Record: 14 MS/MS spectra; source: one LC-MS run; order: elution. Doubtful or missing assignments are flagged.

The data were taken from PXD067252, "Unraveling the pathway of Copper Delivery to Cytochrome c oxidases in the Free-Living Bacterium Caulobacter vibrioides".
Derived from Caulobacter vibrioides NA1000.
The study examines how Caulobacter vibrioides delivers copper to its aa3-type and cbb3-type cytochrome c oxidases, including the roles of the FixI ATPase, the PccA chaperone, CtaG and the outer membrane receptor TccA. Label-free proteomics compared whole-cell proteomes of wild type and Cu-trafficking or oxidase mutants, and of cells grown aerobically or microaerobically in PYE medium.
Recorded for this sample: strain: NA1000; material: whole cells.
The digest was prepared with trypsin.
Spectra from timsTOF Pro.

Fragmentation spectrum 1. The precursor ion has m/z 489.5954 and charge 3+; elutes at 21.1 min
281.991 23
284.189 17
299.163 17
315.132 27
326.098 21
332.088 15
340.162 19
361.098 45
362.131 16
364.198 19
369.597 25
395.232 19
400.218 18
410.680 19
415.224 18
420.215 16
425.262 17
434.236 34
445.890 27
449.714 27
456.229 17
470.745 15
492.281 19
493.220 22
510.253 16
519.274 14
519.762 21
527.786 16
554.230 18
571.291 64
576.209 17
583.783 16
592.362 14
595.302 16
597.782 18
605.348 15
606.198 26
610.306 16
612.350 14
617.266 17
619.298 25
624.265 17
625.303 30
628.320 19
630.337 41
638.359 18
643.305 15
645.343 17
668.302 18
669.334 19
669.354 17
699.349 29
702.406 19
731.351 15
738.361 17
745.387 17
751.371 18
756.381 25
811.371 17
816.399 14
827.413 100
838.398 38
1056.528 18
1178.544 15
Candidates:
- VIAENIANAHSTAR	very likely, 90%
Molecular formula: C61H103N21O21 | Precursor error: +0.4 ppm | Precursor neutral mass: 1465.764 Da
Explained peaks:
281.991 23 n/a
284.189 17 n/a
299.163 17 n/a
315.132 27 int. AEN
326.098 21 n/a
332.088 15 n/a
340.162 19 n/a
361.098 45 n/a
362.131 16 n/a
364.198 19 n/a
369.597 25 n/a
395.232 19 b4-H2O
400.218 18 n/a
410.680 19 n/a
415.224 18 n/a
420.215 16 n/a
425.262 17 n/a
434.236 34 y4
445.890 27 n/a
449.714 27 n/a
456.229 17 n/a
470.745 15 y9++
492.281 19 n/a
493.220 22 n/a
510.253 16 b5-NH3
519.274 14 n/a
519.762 21 n/a
527.786 16 n/a
554.230 18 n/a
571.291 64 y5
576.209 17 n/a
583.783 16 y11-NH3++
592.362 14 n/a
595.302 16 n/a
597.782 18 n/a
605.348 15 n/a
606.198 26 n/a
610.306 16 n/a
612.350 14 n/a
617.266 17 n/a
619.298 25 y12-NH3++
624.265 17 n/a
625.303 30 y6-NH3
628.320 19 n/a
630.337 41 n/a
638.359 18 n/a
643.305 15 n/a
645.343 17 n/a
668.302 18 n/a
669.334 19 n/a
669.354 17 n/a
699.349 29 n/a
702.406 19 n/a
731.351 15 n/a
738.361 17 y7-H2O
745.387 17 n/a
751.371 18 n/a
756.381 25 y7
811.371 17 n/a
816.399 14 n/a
827.413 100 y8
838.398 38 n/a
1056.528 18 n/a
1178.544 15 n/a

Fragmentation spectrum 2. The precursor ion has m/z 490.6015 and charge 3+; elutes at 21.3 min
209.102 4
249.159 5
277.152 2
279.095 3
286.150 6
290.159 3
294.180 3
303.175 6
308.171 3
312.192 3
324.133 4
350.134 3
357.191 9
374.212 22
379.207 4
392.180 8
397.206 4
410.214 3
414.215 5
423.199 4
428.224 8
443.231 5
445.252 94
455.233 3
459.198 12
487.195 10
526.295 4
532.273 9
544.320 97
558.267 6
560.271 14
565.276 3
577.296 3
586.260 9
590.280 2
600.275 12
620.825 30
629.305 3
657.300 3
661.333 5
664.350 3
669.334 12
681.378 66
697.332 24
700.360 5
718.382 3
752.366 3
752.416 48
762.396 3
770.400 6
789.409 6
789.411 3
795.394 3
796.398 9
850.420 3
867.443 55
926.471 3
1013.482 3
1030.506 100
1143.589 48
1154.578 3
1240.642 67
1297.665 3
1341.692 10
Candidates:
- KTPLYDAHVAAGAR	near certain, 99%
Molecular formula: C65H104N20O19 | Precursor error: +2.7 ppm | Precursor neutral mass: 1468.783 Da
Explained peaks:
209.102 4 int. AH
249.159 5 int. LY-CO
277.152 2 int. LY
279.095 3 int. YD
286.150 6 y3-NH3
290.159 3 n/a
294.180 3 int. TPL-H2O
303.175 6 y3
308.171 3 int. AHV
312.192 3 int. TPL
324.133 4 n/a
350.134 3 int. YDA
357.191 9 y4-NH3
374.212 22 y4
379.207 4 int. AHVA
392.180 8 int. LYD
397.206 4 n/a
410.214 3 n/a
414.215 5 n/a
423.199 4 int. DAHV
428.224 8 y5-NH3
443.231 5 n/a
445.252 94 y5
455.233 3 n/a
459.198 12 n/a
487.195 10 int. YDAH
526.295 4 n/a
532.273 9 n/a
544.320 97 y6
558.267 6 n/a
560.271 14 int. PLYDA
565.276 3 n/a
577.296 3 n/a
586.260 9 n/a
590.280 2 n/a
600.275 12 n/a
620.825 30 y12++
629.305 3 n/a
657.300 3 n/a
661.333 5 n/a
664.350 3 y7-NH3
669.334 12 n/a
681.378 66 y7
697.332 24 int. PLYDAH
700.360 5 b6-H2O
718.382 3 b6
752.366 3 n/a
752.416 48 y8
762.396 3 n/a
770.400 6 n/a
789.409 6 n/a
789.411 3 b7
795.394 3 n/a
796.398 9 n/a
850.420 3 y9-NH3
867.443 55 y9
926.471 3 b8
1013.482 3 y10-NH3
1030.506 100 y10
1143.589 48 y11
1154.578 3 n/a
1240.642 67 y12
1297.665 3 n/a
1341.692 10 y13

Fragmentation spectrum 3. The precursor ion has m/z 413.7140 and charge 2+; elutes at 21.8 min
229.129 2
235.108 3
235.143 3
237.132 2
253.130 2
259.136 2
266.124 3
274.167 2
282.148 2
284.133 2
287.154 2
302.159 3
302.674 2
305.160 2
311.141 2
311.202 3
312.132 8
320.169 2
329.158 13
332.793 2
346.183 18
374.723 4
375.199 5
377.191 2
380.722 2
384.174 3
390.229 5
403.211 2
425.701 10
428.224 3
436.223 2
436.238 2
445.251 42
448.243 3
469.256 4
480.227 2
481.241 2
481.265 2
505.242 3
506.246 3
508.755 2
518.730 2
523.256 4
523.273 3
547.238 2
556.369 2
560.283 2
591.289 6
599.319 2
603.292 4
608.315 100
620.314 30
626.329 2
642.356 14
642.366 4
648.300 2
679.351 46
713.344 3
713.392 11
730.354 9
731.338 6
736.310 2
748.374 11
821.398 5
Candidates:
- FAYVNGR	near certain, 99%
Molecular formula: C38H55N11O10 | Precursor error: +0.1 ppm | Precursor neutral mass: 825.413 Da
Explained peaks:
229.129 2 n/a
235.108 3 int. AY
235.143 3 n/a
237.132 2 n/a
253.130 2 n/a
259.136 2 n/a
266.124 3 n/a
274.167 2 n/a
282.148 2 n/a
284.133 2 n/a
287.154 2 n/a
302.159 3 n/a
302.674 2 n/a
305.160 2 n/a
311.141 2 n/a
311.202 3 n/a
312.132 8 n/a
320.169 2 n/a
329.158 13 y3-NH3
332.793 2 n/a
346.183 18 y3
374.723 4 n/a
375.199 5 n/a
377.191 2 n/a
380.722 2 n/a
384.174 3 n/a
390.229 5 n/a
403.211 2 n/a
425.701 10 n/a
428.224 3 y4-NH3
436.223 2 n/a
436.238 2 n/a
445.251 42 y4
448.243 3 n/a
469.256 4 n/a
480.227 2 n/a
481.241 2 b4
481.265 2 n/a
505.242 3 n/a
506.246 3 n/a
508.755 2 n/a
518.730 2 n/a
523.256 4 n/a
523.273 3 n/a
547.238 2 n/a
556.369 2 n/a
560.283 2 n/a
591.289 6 y5-NH3
599.319 2 n/a
603.292 4 n/a
608.315 100 y5
620.314 30 n/a
626.329 2 n/a
642.356 14 n/a
642.366 4 n/a
648.300 2 n/a
679.351 46 y6
713.344 3 n/a
713.392 11 n/a
730.354 9 n/a
731.338 6 n/a
736.310 2 n/a
748.374 11 n/a
821.398 5 n/a

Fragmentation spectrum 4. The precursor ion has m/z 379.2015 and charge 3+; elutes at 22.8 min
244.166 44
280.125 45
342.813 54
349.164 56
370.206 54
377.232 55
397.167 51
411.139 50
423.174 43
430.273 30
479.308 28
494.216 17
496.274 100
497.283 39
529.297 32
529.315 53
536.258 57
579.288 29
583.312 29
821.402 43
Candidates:
- AMGHPILGDPK	very likely, 90%
Molecular formula: C50H82N14O14S | Precursor error: -2.5 ppm | Precursor neutral mass: 1134.583 Da
Explained peaks:
244.166 44 y2
280.125 45 n/a
342.813 54 n/a
349.164 56 n/a
370.206 54 n/a
377.232 55 n/a
397.167 51 b4
411.139 50 n/a
423.174 43 n/a
430.273 30 n/a
479.308 28 n/a
494.216 17 b5
496.274 100 n/a
497.283 39 n/a
529.297 32 y5
529.315 53 n/a
536.258 57 n/a
579.288 29 n/a
583.312 29 n/a
821.402 43 n/a

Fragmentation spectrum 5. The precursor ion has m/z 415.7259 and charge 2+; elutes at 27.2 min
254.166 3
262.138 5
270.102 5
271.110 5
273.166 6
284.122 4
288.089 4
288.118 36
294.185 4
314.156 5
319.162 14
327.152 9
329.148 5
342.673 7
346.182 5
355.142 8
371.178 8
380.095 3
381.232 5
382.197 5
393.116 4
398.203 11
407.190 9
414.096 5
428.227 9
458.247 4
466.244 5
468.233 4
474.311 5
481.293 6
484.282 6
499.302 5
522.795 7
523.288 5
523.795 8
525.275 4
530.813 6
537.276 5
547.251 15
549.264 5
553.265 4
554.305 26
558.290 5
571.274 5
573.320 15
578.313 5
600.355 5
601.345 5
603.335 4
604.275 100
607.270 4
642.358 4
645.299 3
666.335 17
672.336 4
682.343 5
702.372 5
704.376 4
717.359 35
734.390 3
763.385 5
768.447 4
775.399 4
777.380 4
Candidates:
- LIGMPGDK	near certain, 98%
Molecular formula: C36H63N9O11S | Precursor error: +0.6 ppm | Precursor neutral mass: 829.437 Da
Explained peaks:
254.166 3 n/a
262.138 5 y2
270.102 5 n/a
271.110 5 n/a
273.166 6 n/a
284.122 4 n/a
288.089 4 n/a
288.118 36 n/a
294.185 4 n/a
314.156 5 n/a
319.162 14 y3
327.152 9 n/a
329.148 5 n/a
342.673 7 n/a
346.182 5 n/a
355.142 8 n/a
371.178 8 n/a
380.095 3 n/a
381.232 5 n/a
382.197 5 n/a
393.116 4 n/a
398.203 11 y4-H2O
407.190 9 n/a
414.096 5 n/a
428.227 9 n/a
458.247 4 n/a
466.244 5 n/a
468.233 4 n/a
474.311 5 n/a
481.293 6 n/a
484.282 6 n/a
499.302 5 n/a
522.795 7 n/a
523.288 5 n/a
523.795 8 n/a
525.275 4 n/a
530.813 6 n/a
537.276 5 n/a
547.251 15 y5
549.264 5 n/a
553.265 4 n/a
554.305 26 n/a
558.290 5 n/a
571.274 5 n/a
573.320 15 n/a
578.313 5 n/a
600.355 5 n/a
601.345 5 n/a
603.335 4 n/a
604.275 100 y6
607.270 4 n/a
642.358 4 n/a
645.299 3 n/a
666.335 17 b7-H2O
672.336 4 n/a
682.343 5 n/a
702.372 5 n/a
704.376 4 n/a
717.359 35 y7
734.390 3 n/a
763.385 5 n/a
768.447 4 n/a
775.399 4 n/a
777.380 4 n/a

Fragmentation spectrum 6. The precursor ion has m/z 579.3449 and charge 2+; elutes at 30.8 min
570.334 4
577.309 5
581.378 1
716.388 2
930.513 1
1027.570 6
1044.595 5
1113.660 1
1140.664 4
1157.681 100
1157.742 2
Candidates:
- IPTLRPAFSR	toss-up, 60%
Precursor neutral mass: 1156.675 Da
Explained peaks:
570.334 4 precursor-H2O++
577.309 5 y5
581.378 1 b5
716.388 2 y6-NH3
930.513 1 y8-NH3
1027.570 6 y9-NH3
1044.595 5 y9
1113.660 1 n/a
1140.664 4 n/a
1157.681 100 precursor
1157.742 2 n/a

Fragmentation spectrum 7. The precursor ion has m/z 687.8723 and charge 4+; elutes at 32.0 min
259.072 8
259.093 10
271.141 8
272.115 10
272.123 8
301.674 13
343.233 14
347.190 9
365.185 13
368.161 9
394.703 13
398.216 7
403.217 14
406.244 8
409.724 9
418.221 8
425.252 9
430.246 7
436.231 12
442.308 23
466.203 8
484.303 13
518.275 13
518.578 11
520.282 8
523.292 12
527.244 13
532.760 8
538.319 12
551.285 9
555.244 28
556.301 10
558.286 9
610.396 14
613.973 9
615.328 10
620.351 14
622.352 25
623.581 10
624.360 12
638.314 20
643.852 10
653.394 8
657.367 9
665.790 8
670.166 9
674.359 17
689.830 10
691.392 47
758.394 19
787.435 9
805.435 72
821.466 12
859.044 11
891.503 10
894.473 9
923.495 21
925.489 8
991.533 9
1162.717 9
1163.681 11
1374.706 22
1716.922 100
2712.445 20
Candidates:
- QVHAALANVGAPDAEAAPTPKEPAVPVK	very likely, 90%
Molecular formula: C122H198N34O38 | Precursor error: -0.2 ppm | Precursor neutral mass: 2747.460 Da
Explained peaks:
259.072 8 n/a
259.093 10 n/a
271.141 8 int. NVG
272.115 10 n/a
272.123 8 int. AEA
301.674 13 b6-H2O++
343.233 14 y3
347.190 9 n/a
365.185 13 n/a
368.161 9 n/a
394.703 13 b8-NH3++
398.216 7 n/a
403.217 14 b8++
406.244 8 n/a
409.724 9 n/a
418.221 8 b4-H2O
425.252 9 n/a
430.246 7 n/a
436.231 12 b4
442.308 23 y4
466.203 8 n/a
484.303 13 n/a
518.275 13 n/a
518.578 11 n/a
520.282 8 n/a
523.292 12 int. PKEPA
527.244 13 n/a
532.760 8 n/a
538.319 12 n/a
551.285 9 n/a
555.244 28 int. PDAEAA
556.301 10 b12-H2O++
558.286 9 n/a
610.396 14 y6
613.973 9 n/a
615.328 10 n/a
620.351 14 b6
622.352 25 n/a
623.581 10 n/a
624.360 12 n/a
638.314 20 n/a
643.852 10 n/a
653.394 8 n/a
657.367 9 n/a
665.790 8 n/a
670.166 9 n/a
674.359 17 b7-NH3
689.830 10 n/a
691.392 47 b7
758.394 19 b16++
787.435 9 b8-H2O
805.435 72 b8
821.466 12 n/a
859.044 11 n/a
891.503 10 n/a
894.473 9 y18++
923.495 21 n/a
925.489 8 n/a
991.533 9 n/a
1162.717 9 n/a
1163.681 11 n/a
1374.706 22 n/a
1716.922 100 y17
2712.445 20 n/a

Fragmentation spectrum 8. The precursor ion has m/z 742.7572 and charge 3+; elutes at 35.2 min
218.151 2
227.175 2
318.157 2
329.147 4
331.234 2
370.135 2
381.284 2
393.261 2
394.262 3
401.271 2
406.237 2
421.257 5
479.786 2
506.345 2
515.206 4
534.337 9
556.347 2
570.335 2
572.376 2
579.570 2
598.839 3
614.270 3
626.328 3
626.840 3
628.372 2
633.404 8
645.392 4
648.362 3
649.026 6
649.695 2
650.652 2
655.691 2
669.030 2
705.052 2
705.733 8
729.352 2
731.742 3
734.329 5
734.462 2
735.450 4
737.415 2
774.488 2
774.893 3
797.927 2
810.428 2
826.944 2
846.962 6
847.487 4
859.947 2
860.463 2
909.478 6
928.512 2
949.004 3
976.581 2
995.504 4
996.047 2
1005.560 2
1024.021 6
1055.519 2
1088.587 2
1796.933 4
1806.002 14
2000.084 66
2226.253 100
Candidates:
- LLGHLVTLQYGEEKQSVIAK	near certain, 99%
Molecular formula: C101H168N26O30 | Precursor error: +3.5 ppm | Precursor neutral mass: 2225.250 Da
Explained peaks:
218.151 2 y2
227.175 2 b2
318.157 2 n/a
329.147 4 n/a
331.234 2 y3
370.135 2 n/a
381.284 2 n/a
393.261 2 a4
394.262 3 n/a
401.271 2 n/a
406.237 2 n/a
421.257 5 b4
479.786 2 b9-NH3++
506.345 2 a5
515.206 4 n/a
534.337 9 b5
556.347 2 n/a
570.335 2 n/a
572.376 2 n/a
579.570 2 n/a
598.839 3 n/a
614.270 3 n/a
626.328 3 y11++
626.840 3 n/a
628.372 2 y6-NH3
633.404 8 b6
645.392 4 y6
648.362 3 y17+++
649.026 6 n/a
649.695 2 n/a
650.652 2 n/a
655.691 2 n/a
669.030 2 n/a
705.052 2 n/a
705.733 8 n/a
729.352 2 n/a
731.742 3 n/a
734.329 5 n/a
734.462 2 b7
735.450 4 n/a
737.415 2 n/a
774.488 2 n/a
774.893 3 n/a
797.927 2 n/a
810.428 2 n/a
826.944 2 n/a
846.962 6 y15++
847.487 4 n/a
859.947 2 n/a
860.463 2 n/a
909.478 6 n/a
928.512 2 n/a
949.004 3 n/a
976.581 2 n/a
995.504 4 n/a
996.047 2 b18-H2O++
1005.560 2 n/a
1024.021 6 n/a
1055.519 2 n/a
1088.587 2 y10
1796.933 4 b16
1806.002 14 y16
2000.084 66 y18
2226.253 100 precursor

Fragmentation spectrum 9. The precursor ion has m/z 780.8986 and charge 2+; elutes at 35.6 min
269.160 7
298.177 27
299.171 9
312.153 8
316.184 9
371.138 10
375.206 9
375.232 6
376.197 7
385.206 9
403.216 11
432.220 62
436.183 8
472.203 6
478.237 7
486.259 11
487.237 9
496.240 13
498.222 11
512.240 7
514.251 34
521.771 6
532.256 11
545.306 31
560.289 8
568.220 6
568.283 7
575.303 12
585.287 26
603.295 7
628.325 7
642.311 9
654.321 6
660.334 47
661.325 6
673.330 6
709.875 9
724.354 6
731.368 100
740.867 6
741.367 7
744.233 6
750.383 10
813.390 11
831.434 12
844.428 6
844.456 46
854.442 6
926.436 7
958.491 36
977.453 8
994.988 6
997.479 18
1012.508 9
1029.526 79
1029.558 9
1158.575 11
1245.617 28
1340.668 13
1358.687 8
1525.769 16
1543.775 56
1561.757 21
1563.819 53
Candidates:
- TTLSEANLADLGAER	near certain, 99%
Molecular formula: C64H109N19O26 | Precursor error: +2.3 ppm | Precursor neutral mass: 1559.783 Da
Explained peaks:
269.160 7 n/a
298.177 27 b3-H2O
299.171 9 int. ANL
312.153 8 n/a
316.184 9 b3
371.138 10 n/a
375.206 9 n/a
375.232 6 n/a
376.197 7 n/a
385.206 9 b4-H2O
403.216 11 b4
432.220 62 y4
436.183 8 n/a
472.203 6 n/a
478.237 7 n/a
486.259 11 n/a
487.237 9 n/a
496.240 13 n/a
498.222 11 n/a
512.240 7 n/a
514.251 34 b5-H2O
521.771 6 n/a
532.256 11 b5
545.306 31 y5
560.289 8 n/a
568.220 6 n/a
568.283 7 n/a
575.303 12 a6
585.287 26 b6-H2O
603.295 7 b6
628.325 7 n/a
642.311 9 y6-H2O
654.321 6 n/a
660.334 47 y6
661.325 6 n/a
673.330 6 n/a
709.875 9 n/a
724.354 6 n/a
731.368 100 y7
740.867 6 n/a
741.367 7 n/a
744.233 6 n/a
750.383 10 n/a
813.390 11 b8-NH3
831.434 12 n/a
844.428 6 n/a
844.456 46 y8
854.442 6 n/a
926.436 7 n/a
958.491 36 y9
977.453 8 n/a
994.988 6 n/a
997.479 18 n/a
1012.508 9 y10-NH3
1029.526 79 y10
1029.558 9 n/a
1158.575 11 y11
1245.617 28 y12
1340.668 13 y13-H2O
1358.687 8 y13
1525.769 16 n/a
1543.775 56 n/a
1561.757 21 n/a
1563.819 53 n/a

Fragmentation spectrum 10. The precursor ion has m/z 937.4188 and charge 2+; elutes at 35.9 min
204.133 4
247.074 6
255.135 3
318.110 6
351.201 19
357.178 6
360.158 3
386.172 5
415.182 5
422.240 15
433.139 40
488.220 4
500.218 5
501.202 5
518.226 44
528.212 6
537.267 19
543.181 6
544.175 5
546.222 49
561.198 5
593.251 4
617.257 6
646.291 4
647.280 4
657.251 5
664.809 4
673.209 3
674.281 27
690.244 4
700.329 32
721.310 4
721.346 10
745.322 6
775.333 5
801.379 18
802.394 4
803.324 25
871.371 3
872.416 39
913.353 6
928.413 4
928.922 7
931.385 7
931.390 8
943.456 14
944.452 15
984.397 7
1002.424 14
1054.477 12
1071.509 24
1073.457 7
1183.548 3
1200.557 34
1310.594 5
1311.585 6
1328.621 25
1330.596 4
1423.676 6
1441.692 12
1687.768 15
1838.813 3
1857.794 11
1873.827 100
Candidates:
- GEMDIQEQAATYDAFGK	near certain, 99%
Molecular formula: C80H120N20O30S | Precursor error: +1.6 ppm | Precursor neutral mass: 1872.823 Da
Explained peaks:
204.133 4 y2
247.074 6 int. MD
255.135 3 n/a
318.110 6 b3
351.201 19 y3
357.178 6 int. DIQ
360.158 3 int. MDI
386.172 5 n/a
415.182 5 n/a
422.240 15 y4
433.139 40 b4
488.220 4 int. MDIQ
500.218 5 n/a
501.202 5 n/a
518.226 44 a5
528.212 6 b5-H2O
537.267 19 y5
543.181 6 n/a
544.175 5 n/a
546.222 49 b5
561.198 5 n/a
593.251 4 n/a
617.257 6 n/a
646.291 4 n/a
647.280 4 n/a
657.251 5 b6-NH3
664.809 4 y12++
673.209 3 n/a
674.281 27 b6
690.244 4 n/a
700.329 32 y6
721.310 4 n/a
721.346 10 y13++
745.322 6 n/a
775.333 5 a7
801.379 18 y7
802.394 4 n/a
803.324 25 b7
871.371 3 n/a
872.416 39 y8
913.353 6 n/a
928.413 4 precursor-H2O++
928.922 7 precursor-H2O++ isotope
931.385 7 b8
931.390 8 n/a
943.456 14 y9
944.452 15 y9 isotope
984.397 7 b9-H2O
1002.424 14 b9
1054.477 12 y10-NH3
1071.509 24 y10
1073.457 7 b10
1183.548 3 n/a
1200.557 34 y11
1310.594 5 y12-H2O
1311.585 6 y12-NH3
1328.621 25 y12
1330.596 4 n/a
1423.676 6 y13-H2O
1441.692 12 y13
1687.768 15 y15
1838.813 3 n/a
1857.794 11 n/a
1873.827 100 precursor

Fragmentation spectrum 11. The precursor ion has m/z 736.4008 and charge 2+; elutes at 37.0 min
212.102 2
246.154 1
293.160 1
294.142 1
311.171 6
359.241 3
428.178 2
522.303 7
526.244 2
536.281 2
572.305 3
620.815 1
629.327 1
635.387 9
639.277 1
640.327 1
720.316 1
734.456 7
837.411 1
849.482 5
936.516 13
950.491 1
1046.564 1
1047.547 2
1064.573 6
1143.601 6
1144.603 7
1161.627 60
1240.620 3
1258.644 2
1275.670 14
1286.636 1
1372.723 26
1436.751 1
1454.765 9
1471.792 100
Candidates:
- VPNPQSDVLYLAR	near certain, 99%
Molecular formula: C66H106N18O20 | Precursor error: +2.7 ppm | Precursor neutral mass: 1470.787 Da
Explained peaks:
212.102 2 int. PN
246.154 1 y2
293.160 1 b3-H2O
294.142 1 b3-NH3
311.171 6 b3
359.241 3 y3
428.178 2 int. PQSD
522.303 7 y4
526.244 2 n/a
536.281 2 b5
572.305 3 n/a
620.815 1 n/a
629.327 1 y11-H2O++
635.387 9 y5
639.277 1 int. PNPQSD
640.327 1 int. PQSDVL
720.316 1 n/a
734.456 7 y6
837.411 1 b8
849.482 5 y7
936.516 13 y8
950.491 1 b9
1046.564 1 y9-H2O
1047.547 2 y9-NH3
1064.573 6 y9
1143.601 6 n/a
1144.603 7 y10-NH3
1161.627 60 y10
1240.620 3 n/a
1258.644 2 y11-NH3
1275.670 14 y11
1286.636 1 n/a
1372.723 26 y12
1436.751 1 n/a
1454.765 9 n/a
1471.792 100 precursor

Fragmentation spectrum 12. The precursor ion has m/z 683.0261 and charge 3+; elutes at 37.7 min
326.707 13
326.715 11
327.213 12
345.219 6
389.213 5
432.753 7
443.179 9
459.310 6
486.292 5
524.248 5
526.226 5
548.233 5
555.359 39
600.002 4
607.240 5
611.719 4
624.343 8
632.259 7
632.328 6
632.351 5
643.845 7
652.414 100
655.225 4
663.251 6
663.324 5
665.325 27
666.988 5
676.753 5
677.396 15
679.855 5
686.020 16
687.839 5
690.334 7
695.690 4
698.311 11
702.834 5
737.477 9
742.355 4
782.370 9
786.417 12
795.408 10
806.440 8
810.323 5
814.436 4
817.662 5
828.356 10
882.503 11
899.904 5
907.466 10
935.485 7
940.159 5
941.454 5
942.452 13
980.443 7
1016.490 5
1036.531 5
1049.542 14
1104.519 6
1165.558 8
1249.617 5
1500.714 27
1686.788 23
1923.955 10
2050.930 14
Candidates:
- AILEHIEETETEPPLLGR	very likely, 90%
Molecular formula: C90H147N23O31 | Precursor error: -3.4 ppm | Precursor neutral mass: 2046.056 Da
Explained peaks:
326.707 13 y6++
326.715 11 n/a
327.213 12 y3-H2O
345.219 6 y3
389.213 5 n/a
432.753 7 y8-H2O++
443.179 9 n/a
459.310 6 n/a
486.292 5 n/a
524.248 5 n/a
526.226 5 n/a
548.233 5 n/a
555.359 39 y5
600.002 4 n/a
607.240 5 n/a
611.719 4 n/a
624.343 8 n/a
632.259 7 n/a
632.328 6 n/a
632.351 5 n/a
643.845 7 n/a
652.414 100 y6
655.225 4 n/a
663.251 6 n/a
663.324 5 n/a
665.325 27 n/a
666.988 5 n/a
676.753 5 n/a
677.396 15 b6
679.855 5 n/a
686.020 16 n/a
687.839 5 n/a
690.334 7 n/a
695.690 4 n/a
698.311 11 n/a
702.834 5 n/a
737.477 9 n/a
742.355 4 n/a
782.370 9 n/a
786.417 12 n/a
795.408 10 n/a
806.440 8 b7
810.323 5 n/a
814.436 4 n/a
817.662 5 n/a
828.356 10 n/a
882.503 11 y8
899.904 5 n/a
907.466 10 n/a
935.485 7 b8
940.159 5 n/a
941.454 5 n/a
942.452 13 n/a
980.443 7 n/a
1016.490 5 n/a
1036.531 5 b9
1049.542 14 n/a
1104.519 6 n/a
1165.558 8 b10
1249.617 5 n/a
1500.714 27 n/a
1686.788 23 n/a
1923.955 10 n/a
2050.930 14 n/a

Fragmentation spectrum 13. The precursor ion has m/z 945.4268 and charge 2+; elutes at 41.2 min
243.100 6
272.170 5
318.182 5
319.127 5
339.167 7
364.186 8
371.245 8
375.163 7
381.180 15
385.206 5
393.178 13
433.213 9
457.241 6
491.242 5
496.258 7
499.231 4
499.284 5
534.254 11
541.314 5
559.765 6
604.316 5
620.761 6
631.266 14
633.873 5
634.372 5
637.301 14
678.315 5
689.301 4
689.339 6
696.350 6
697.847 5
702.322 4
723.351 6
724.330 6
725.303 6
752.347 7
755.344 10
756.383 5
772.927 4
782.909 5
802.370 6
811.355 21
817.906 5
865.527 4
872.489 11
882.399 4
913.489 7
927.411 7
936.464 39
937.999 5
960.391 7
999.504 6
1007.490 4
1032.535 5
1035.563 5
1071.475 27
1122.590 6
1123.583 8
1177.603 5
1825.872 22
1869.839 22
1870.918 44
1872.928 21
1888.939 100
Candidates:
- ESIGFDGLLM(+15.99)SDDLSM(+15.99)K	very likely, 90%
Molecular formula: C79H128N18O31S2 | Precursor error: -2.3 ppm | Precursor neutral mass: 1888.839 Da
Explained peaks:
243.100 6 n/a
272.170 5 n/a
318.182 5 n/a
319.127 5 n/a
339.167 7 n/a
364.186 8 n/a
371.245 8 n/a
375.163 7 n/a
381.180 15 y3
385.206 5 n/a
393.178 13 n/a
433.213 9 n/a
457.241 6 n/a
491.242 5 n/a
496.258 7 n/a
499.231 4 n/a
499.284 5 n/a
534.254 11 b5
541.314 5 n/a
559.765 6 n/a
604.316 5 n/a
620.761 6 n/a
631.266 14 b6-H2O
633.873 5 n/a
634.372 5 n/a
637.301 14 n/a
678.315 5 n/a
689.301 4 n/a
689.339 6 n/a
696.350 6 n/a
697.847 5 n/a
702.322 4 n/a
723.351 6 n/a
724.330 6 y6
725.303 6 n/a
752.347 7 y13++
755.344 10 n/a
756.383 5 n/a
772.927 4 n/a
782.909 5 n/a
802.370 6 n/a
811.355 21 y7
817.906 5 n/a
865.527 4 n/a
872.489 11 n/a
882.399 4 n/a
913.489 7 n/a
927.411 7 n/a
936.464 39 n/a
937.999 5 n/a
960.391 7 n/a
999.504 6 n/a
1007.490 4 n/a
1032.535 5 n/a
1035.563 5 n/a
1071.475 27 y9
1122.590 6 n/a
1123.583 8 n/a
1177.603 5 n/a
1825.872 22 n/a
1869.839 22 n/a
1870.918 44 n/a
1872.928 21 n/a
1888.939 100 n/a

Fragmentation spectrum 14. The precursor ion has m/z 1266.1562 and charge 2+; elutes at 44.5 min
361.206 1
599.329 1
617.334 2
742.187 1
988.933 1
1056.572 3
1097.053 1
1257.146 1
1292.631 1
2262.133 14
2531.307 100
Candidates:
- VGIPYSPATGLPIESQTISQMVDK	toss-up, 60%
Precursor neutral mass: 2530.298 Da
Explained peaks:
361.206 1 y3
599.329 1 b6-H2O
617.334 2 b6
742.187 1 n/a
988.933 1 n/a
1056.572 3 b11
1097.053 1 n/a
1257.146 1 precursor-H2O++
1292.631 1 n/a
2262.133 14 y21
2531.307 100 precursor